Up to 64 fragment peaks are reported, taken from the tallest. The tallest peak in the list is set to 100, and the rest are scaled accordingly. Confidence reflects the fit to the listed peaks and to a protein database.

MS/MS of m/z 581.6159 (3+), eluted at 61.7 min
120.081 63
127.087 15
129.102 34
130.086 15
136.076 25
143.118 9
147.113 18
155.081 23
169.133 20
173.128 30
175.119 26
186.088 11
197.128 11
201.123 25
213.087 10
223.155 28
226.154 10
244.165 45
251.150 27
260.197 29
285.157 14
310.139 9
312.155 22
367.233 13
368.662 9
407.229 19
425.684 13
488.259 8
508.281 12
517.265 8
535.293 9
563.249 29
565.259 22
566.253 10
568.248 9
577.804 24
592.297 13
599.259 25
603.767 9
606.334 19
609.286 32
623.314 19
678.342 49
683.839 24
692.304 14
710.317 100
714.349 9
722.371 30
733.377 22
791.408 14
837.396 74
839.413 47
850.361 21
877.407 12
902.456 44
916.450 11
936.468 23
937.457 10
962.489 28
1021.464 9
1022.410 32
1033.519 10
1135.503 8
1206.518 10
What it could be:
* KMTSN[Deamidated]FPVDLSDYPK 95%
Intensity explained: 41%
Protein match: Apolipoprotein B-100 (APOB, P04114)
Position in protein: 1188-1202
Neutral mass: 1741.826 Da
Peak assignments:
120.081 63 imm(F)
127.087 15 none
129.102 34 y1-H2O
130.086 15 y1-NH3
136.076 25 imm(Y)
143.118 9 none
147.113 18 y1
155.081 23 none
169.133 20 none
173.128 30 none
175.119 26 none
186.088 11 none
197.128 11 none
201.123 25 none
213.087 10 none
223.155 28 none
226.154 10 y2-H2O
244.165 45 y2
251.150 27 none
260.197 29 none
285.157 14 none
310.139 9 none
312.155 22 int(PVD)
367.233 13 none
368.662 9 none
407.229 19 y3
425.684 13 none
488.259 8 none
508.281 12 none
517.265 8 y9^2+
535.293 9 none
563.249 29 b5
565.259 22 none
566.253 10 none
568.248 9 none
577.804 24 none
592.297 13 none
599.259 25 none
603.767 9 none
606.334 19 none
609.286 32 y5
623.314 19 none
678.342 49 none
683.839 24 none
692.304 14 b6-H2O
710.317 100 b6
714.349 9 none
722.371 30 y6
733.377 22 none
791.408 14 none
837.396 74 y7
839.413 47 none
850.361 21 none
877.407 12 none
902.456 44 none
916.450 11 none
936.468 23 y8
937.457 10 none
962.489 28 none
1021.464 9 b9
1022.410 32 none
1033.519 10 y9
1135.503 8 none
1206.518 10 none

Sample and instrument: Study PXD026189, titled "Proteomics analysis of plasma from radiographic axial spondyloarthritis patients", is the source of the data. Material from Homo sapiens was analysed. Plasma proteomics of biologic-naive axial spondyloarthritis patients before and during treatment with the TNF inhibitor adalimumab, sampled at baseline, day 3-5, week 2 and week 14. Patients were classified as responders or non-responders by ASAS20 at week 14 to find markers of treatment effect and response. enzyme=trypsin. Run on Q Exactive HF.